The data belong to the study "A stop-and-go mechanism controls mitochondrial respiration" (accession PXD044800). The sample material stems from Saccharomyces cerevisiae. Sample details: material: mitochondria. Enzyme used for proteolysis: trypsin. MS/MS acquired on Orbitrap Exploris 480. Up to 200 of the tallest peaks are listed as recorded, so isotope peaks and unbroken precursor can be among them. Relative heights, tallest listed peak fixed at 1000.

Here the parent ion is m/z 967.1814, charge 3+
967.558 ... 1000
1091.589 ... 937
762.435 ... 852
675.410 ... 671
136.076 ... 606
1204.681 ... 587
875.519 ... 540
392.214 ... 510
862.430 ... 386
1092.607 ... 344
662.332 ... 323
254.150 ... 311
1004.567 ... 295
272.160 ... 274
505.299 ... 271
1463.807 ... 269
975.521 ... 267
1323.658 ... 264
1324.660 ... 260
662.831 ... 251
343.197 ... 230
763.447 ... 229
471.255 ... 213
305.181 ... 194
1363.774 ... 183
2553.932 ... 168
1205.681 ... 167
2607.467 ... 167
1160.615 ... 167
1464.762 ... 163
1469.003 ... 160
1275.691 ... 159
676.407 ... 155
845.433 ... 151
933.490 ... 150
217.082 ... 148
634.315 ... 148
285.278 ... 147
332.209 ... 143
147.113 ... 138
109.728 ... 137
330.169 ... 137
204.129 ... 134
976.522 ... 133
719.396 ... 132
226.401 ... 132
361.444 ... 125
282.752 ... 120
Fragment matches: 1091.589 y11; 762.435 y8; 675.410 y7; 136.076 Imm-Y; 1204.681 y12; 875.519 y9; 392.214 y4; 862.430 b8; 254.150 b3-H2O; 1004.567 y10; 272.160 b3; 505.299 y5; 1463.807 y15; 975.521 b9; 1323.658 b12; 1324.660 b12 isotope; 343.197 b4; 471.255 b5; 305.181 y3; 1205.681 y12 isotope; 217.082 internal-SE; 634.315 b6; 147.113 y1; 330.169 internal-LSE; 976.522 b9 isotope
First choice: ASLAQYEVLANYLTSALSELSGLISSAK (prob. 99%)
Modified residues: none; Precursor error: -0.1 ppm; Explained intensity: 65%; Bond coverage: 18 of 27; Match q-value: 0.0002; Protein match: Cytochrome b-c1 complex subunit 2, mitochondrial (QCR2, P07257); Position in protein: 248-275; Protein's organism: Saccharomyces cerevisiae; Measured neutral mass: 2898.522 Da; Order not shown by the fragments: A1-L3, E7-V8, A10-Y12, T14-A16, G22-L23, S26-A27